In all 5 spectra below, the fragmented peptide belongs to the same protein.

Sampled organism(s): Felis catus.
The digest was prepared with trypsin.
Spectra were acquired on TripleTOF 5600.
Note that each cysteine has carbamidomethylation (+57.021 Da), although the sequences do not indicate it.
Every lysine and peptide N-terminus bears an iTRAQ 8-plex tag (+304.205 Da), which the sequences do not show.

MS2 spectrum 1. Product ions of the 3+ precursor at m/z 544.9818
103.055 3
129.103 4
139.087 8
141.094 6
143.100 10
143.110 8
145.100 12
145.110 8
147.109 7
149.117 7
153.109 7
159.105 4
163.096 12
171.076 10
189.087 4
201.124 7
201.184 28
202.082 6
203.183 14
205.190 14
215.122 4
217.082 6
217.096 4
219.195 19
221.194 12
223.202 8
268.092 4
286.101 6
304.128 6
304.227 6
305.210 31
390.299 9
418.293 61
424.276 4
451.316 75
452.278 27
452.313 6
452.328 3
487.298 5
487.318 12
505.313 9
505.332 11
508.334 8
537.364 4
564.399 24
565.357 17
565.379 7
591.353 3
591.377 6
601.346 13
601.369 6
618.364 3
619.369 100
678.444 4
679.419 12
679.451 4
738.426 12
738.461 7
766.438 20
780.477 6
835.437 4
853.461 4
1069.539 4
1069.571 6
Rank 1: ISNFSTDIK
ID confidence: 99%
Annotated peaks: 619.37: b3 | 451.32: y1 | 418.29: b1 | 305.21: whole tag | 564.40: y2 | 766.44: b4 | 679.42: y3 | 487.32: b2-H2O | 505.33: b2 | 171.08: int. ST-H2O | 390.30: a1 | 202.08: int. SN | 591.38: a3 | 217.08: int. TD | 601.37: b3-H2O | 780.48: y4 | 189.09: int. ST | 1069.54: b7 | 853.46: b5

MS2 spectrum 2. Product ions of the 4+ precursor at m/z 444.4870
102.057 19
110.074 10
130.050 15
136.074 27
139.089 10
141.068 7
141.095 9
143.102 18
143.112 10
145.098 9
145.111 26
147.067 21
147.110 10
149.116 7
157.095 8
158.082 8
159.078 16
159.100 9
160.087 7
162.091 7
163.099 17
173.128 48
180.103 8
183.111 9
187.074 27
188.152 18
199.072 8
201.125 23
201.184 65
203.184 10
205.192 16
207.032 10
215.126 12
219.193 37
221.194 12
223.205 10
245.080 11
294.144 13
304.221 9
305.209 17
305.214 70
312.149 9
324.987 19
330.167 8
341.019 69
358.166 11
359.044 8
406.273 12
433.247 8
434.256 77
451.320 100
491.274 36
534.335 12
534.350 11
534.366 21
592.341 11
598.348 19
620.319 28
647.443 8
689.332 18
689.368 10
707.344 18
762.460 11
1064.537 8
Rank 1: EGESLEDLM(+15.99)K
ID confidence: 99%
Annotated peaks: 451.32: y1 | 434.26: b1 | 305.21: whole tag | 491.27: b2 | 620.32: b3 | 598.35: y2 | 707.34: b4 | 689.33: b4-H2O | 534.35: y2-CH4SO | 762.46: y4-CH4SO | 330.17: int. ESL

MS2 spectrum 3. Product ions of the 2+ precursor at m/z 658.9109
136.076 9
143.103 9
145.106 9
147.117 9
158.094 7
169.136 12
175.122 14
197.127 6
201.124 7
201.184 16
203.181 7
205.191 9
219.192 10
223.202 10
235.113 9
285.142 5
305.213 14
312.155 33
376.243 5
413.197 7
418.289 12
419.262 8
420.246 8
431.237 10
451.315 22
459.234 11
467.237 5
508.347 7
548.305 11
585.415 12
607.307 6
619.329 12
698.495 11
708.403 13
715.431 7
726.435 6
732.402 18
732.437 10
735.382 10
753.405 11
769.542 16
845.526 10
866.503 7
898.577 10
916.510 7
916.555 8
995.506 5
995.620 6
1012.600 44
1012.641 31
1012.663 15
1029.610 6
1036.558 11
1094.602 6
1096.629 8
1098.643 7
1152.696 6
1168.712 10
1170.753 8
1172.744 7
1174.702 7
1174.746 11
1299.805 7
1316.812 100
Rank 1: NEALIALLR
ID confidence: 99%
Annotated peaks: 1012.60: b7-NH3 | 769.54: y7 | 175.12: y1 | 585.42: y5 | 619.33: b3 | 698.50: y6 | 548.31: b2 | 732.44: b4 | 845.53: b5 | 898.58: y8 | 419.26: b1 | 916.56: b6 | 158.09: y1-NH3 | 1029.61: b7

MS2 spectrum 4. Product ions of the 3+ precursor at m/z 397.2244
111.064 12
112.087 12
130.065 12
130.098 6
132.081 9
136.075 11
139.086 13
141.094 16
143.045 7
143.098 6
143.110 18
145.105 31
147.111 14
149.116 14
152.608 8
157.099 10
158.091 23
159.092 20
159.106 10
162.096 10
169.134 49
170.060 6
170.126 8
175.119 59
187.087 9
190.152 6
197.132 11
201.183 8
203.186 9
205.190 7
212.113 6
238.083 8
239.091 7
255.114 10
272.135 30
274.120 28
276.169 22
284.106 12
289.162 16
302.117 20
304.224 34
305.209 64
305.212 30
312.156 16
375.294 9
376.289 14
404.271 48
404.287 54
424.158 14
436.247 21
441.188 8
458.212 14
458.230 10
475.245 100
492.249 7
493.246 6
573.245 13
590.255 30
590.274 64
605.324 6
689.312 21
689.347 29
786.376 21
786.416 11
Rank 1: VPVDWNR
ID confidence: 99%
Annotated peaks: 475.25: y3 | 590.27: y4 | 175.12: y1 | 404.29: b1 | 272.14: y2-NH3 | 305.21: whole tag | 689.35: y5 | 158.09: y1-NH3 | 786.38: y6 | 159.09: immonium W | 312.16: int. PVD | 289.16: y2 | 458.21: y3-NH3 | 376.29: a1 | 573.25: y4-NH3 | 112.09: immonium R-NH3

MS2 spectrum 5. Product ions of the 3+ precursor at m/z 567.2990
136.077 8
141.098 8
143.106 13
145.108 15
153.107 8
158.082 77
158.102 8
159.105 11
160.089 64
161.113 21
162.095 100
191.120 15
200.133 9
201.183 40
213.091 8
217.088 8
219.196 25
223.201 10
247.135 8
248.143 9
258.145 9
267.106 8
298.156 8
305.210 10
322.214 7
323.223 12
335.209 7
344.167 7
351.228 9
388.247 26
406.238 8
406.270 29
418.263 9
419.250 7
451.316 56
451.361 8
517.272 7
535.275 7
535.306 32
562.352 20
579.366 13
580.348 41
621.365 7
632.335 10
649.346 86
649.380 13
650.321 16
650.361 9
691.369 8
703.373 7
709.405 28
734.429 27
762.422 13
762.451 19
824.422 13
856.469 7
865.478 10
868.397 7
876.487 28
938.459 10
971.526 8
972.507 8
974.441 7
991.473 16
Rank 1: TENLNDEEK
ID confidence: 99%
Annotated peaks: 649.35: b3 | 451.32: y1 | 535.31: b2 | 709.41: y3 | 876.49: b5 | 734.43: a4 | 562.35: y2-H2O | 762.42: b4 | 824.42: y4 | 938.46: y5 | 305.21: whole tag | 517.27: y6-H2O++

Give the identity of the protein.
Lymphocyte cytosolic protein 1 (LCP1, A0ABI7ZKA3).

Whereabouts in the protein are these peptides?
NEALIALLR (369-377), EGESLEDLMK (378-387), ISNFSTDIK (410-418), VPVDWNR (559-565), TENLNDEEK (695-703).

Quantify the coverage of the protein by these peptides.
covered=44; length=751 residues; coverage=6%